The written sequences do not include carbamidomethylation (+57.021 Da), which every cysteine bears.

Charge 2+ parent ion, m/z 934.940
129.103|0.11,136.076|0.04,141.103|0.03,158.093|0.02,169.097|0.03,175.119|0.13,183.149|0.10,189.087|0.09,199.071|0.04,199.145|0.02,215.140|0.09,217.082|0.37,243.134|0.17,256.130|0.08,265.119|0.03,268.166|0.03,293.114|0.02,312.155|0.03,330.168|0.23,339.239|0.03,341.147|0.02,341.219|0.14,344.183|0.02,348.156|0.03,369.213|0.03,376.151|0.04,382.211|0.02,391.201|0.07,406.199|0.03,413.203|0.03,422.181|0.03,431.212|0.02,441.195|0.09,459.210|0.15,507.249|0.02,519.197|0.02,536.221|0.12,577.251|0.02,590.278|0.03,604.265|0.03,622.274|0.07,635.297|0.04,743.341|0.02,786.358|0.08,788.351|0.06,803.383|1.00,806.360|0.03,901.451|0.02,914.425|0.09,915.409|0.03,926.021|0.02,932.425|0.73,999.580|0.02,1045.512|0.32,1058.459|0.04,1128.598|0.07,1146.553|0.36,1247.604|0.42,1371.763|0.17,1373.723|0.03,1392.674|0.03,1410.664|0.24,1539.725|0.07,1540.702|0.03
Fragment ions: 136.076 Y immonium; 141.103 PA-CO internal; 158.093 y1-NH3; 169.097 PA internal; 175.119 y1; 189.087 a2; 199.071 b2-H2O; 215.140 TI internal; 217.082 b2; 243.134 EI internal; 265.119 YT internal; 268.166 PAV internal; 293.114 EY internal; 312.155 b3-H2O; 330.168 b3; 344.183 TIE internal; 382.211 PAVN internal; 406.199 IEY internal; 422.181 y3; 431.212 a4; 441.195 b4-H2O; 459.210 b4; 519.197 y4-NH3; 536.221 y4; 604.265 b5-H2O; 622.274 b5; 635.297 y5; 786.358 y7-NH3; 803.383 y7; 806.360 b7-H2O; 914.425 y8-H2O; 915.409 y8-NH3; 932.425 y8; 1045.512 y9; 1146.553 y10; 1247.604 y11; 1392.674 y12-H2O; 1410.664 y12; 1539.725 y13
Peptide: SEIEYTTIEPAVNSCR (prob. 0.99)
Formula: C78H125N21O30S
Monoisotopic mass: 1867.8622 Da
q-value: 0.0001
Measured neutral mass: 1867.865 Da
Order not shown by the fragments: S1-E2, P10-A11, S14-C15

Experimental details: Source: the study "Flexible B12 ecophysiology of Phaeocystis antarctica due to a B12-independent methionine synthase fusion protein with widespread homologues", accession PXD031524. Sample organism: Phaeocystis antarctica. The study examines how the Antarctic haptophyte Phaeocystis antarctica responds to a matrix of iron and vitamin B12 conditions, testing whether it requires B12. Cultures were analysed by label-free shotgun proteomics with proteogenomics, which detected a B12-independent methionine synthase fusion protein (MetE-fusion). Digest: trypsin. Spectrometer: Q Exactive.